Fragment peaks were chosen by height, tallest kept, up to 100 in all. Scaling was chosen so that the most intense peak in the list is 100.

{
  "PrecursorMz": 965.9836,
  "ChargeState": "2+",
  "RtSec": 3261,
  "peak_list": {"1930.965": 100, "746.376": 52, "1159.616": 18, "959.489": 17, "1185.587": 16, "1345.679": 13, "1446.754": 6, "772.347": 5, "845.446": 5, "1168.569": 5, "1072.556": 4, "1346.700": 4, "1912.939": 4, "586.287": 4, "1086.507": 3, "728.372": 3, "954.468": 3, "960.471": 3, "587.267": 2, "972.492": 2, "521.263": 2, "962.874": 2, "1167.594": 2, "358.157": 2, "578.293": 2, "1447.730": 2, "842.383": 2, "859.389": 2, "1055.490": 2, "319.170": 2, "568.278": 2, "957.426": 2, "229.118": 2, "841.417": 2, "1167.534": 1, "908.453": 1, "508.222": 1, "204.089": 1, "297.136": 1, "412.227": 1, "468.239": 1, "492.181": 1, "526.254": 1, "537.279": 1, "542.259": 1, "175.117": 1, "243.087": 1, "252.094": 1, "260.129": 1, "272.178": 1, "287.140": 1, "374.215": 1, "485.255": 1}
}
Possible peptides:
1) LDAGQTWSINVPAGTTSGR - high
Molecular formula: C82H131N25O29
Precursor error: -0.9 ppm
Share of listed intensity explained: 84%
Observed mass: 1929.953 Da
Assignments:
- 175.12: y1
- 229.12: b2
- 319.17: y3
- 521.26: y5
- 568.28: b6-H2O
- 578.29: y6
- 586.29: b6
- 728.37: y8-H2O
- 746.38: y8
- 842.38: b8-NH3
- 845.45: y9
- 859.39: b8
- 954.47: b9-H2O
- 959.49: y10
- 972.49: b9
- 1072.56: y11
- 1086.51: b10
- 1159.62: y12
- 1167.59: b11-H2O
- 1168.57: b11-NH3
- 1185.59: b11
- 1345.68: y13
- 1446.75: y14
- 1930.97: precursor

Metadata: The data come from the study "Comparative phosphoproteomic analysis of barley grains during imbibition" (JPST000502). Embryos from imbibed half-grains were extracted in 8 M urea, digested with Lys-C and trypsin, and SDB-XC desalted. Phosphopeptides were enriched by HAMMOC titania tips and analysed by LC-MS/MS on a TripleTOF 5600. Recorded for this sample: organism: Hordeum vulgare; strain: Golden Promise; material: embryo; extract: phosphopeptide enrichment (HAMMOC, titania). Protease: trypsin. Tandem mass spectra were obtained on TripleTOF 5600.